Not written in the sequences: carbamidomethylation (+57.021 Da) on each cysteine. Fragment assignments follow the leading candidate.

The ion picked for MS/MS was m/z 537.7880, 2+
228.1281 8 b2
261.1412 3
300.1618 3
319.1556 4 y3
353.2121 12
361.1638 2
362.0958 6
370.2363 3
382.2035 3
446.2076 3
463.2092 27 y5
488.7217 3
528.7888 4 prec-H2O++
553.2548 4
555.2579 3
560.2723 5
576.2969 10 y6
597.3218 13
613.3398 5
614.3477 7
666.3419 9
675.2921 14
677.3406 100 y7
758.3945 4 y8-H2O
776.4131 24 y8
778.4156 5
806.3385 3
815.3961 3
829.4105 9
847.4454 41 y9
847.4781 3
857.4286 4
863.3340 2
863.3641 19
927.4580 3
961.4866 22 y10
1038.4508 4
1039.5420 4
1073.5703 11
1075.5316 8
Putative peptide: INAVTIGSGDK (prob. 0.99)
Mods: none | Molecular formula: C45H79N13O17 | Precursor mass error: -9.5 ppm | Share of listed intensity explained: 58%

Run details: The proteins had been digested by trypsin.